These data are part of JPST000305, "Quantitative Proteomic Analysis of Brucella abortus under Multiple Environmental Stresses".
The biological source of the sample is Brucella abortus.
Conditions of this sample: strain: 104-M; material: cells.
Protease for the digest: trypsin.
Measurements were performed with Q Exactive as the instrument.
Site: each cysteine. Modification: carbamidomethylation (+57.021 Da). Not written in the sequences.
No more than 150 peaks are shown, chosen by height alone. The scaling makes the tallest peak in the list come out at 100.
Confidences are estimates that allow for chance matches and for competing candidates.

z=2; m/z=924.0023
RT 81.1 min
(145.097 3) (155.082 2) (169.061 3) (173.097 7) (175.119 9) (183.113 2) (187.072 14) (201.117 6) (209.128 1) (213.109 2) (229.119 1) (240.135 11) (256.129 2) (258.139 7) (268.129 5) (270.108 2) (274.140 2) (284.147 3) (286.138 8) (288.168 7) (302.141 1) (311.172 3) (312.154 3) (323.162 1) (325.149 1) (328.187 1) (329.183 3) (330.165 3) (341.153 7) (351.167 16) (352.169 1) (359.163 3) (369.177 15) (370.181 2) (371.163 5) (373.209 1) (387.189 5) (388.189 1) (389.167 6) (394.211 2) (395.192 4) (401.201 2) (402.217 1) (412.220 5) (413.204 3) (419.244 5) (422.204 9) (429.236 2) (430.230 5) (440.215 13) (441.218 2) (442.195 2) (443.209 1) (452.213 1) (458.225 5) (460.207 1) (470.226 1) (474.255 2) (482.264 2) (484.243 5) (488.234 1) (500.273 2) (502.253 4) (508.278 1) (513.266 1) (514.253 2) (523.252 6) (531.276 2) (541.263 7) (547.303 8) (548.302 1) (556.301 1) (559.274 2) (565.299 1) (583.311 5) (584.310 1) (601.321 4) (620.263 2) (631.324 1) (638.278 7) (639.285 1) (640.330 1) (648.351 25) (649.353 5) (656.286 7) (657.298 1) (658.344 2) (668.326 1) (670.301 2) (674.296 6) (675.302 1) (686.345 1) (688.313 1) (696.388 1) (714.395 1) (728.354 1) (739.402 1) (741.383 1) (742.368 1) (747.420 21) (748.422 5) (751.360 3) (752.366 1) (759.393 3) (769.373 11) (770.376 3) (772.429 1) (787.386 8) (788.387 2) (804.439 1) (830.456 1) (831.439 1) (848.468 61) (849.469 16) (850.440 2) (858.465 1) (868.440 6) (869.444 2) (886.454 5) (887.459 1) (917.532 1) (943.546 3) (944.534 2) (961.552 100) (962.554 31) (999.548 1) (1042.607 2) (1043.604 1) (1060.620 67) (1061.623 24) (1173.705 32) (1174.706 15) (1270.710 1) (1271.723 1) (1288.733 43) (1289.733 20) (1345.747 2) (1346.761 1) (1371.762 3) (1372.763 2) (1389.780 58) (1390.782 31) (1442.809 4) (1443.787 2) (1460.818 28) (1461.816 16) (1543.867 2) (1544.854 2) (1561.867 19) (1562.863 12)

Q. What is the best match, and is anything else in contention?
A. EGVTATDLVLTVTQMLR
Certainty: confident, 99%

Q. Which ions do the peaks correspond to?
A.
- 961.552: y8
- 1060.620: y9
- 848.468: y7
- 1389.780: y12
- 1288.733: y11
- 1173.705: y10
- 962.554: y8 isotope
- 1390.782: y12 isotope
- 1460.818: y13
- 648.351: y5
- 1061.623: y9 isotope
- 747.420: y6
- 1289.733: y11 isotope
- 1561.867: y14
- 849.469: y7 isotope
- 1461.816: y13 isotope
- 369.177: b4-H2O
- 1174.706: y10 isotope
- 187.072: b2
- 440.215: b5-H2O
- 1562.863: y14 isotope
- 769.373: b8-H2O
- 175.119: y1
- 286.138: b3
- 547.303: y4
- 787.386: b8
- 541.263: b6-H2O
- 656.286: b7-H2O
- 389.167: internal-TATD
- 674.296: b7
- 868.440: b9-H2O
- 748.422: y6 isotope
- 419.244: y3
- 387.189: b4
- 430.230: a5
- 886.454: b9
- 458.225: b5
- 268.129: b3-H2O
- 649.353: y5 isotope
- 1442.809: y13-H2O
- 169.061: b2-H2O
- 330.165: internal-TDL
- 329.183: internal-VTQ
- 759.393: a8
- 312.154: internal-TDL-H2O
- 770.376: b8-H2O isotope
- 943.546: y8-H2O
- 311.172: internal-VTQ-H2O
- 1371.762: y12-H2O
- 401.201: internal-ATDL
- 1443.787: y13-NH3
- 256.129: internal-TAT-H2O
- 869.444: b9-H2O isotope
- 274.140: internal-TAT
- 559.274: b6
- 944.534: y8-NH3
- 1543.867: y14-H2O
- 1042.607: y9-H2O
- 531.276: a6
- 788.387: b8 isotope
- 370.181: b4-H2O isotope
- 429.236: internal-TDLV
- 1372.763: y12-H2O isotope
- 441.218: b5-H2O isotope
- 631.324: y5-NH3
- 675.302: b7 isotope
- 373.209: internal-VTAT
- 328.187: internal-DLV
- 402.217: y3-NH3
- 887.459: b9 isotope
- 1271.723: y11-H2O isotope
- 1270.710: y11-H2O
- 831.439: y7-NH3
- 830.456: y7-H2O
- 229.119: internal-DL
- 1043.604: y9-H2O isotope
- 772.429: y14-H2O++
- 388.189: b4 isotope
- 858.465: a9
- 548.302: y4 isotope

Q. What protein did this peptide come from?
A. Aconitate hydratase (acnA, Q57FS8), residues 262 to 278.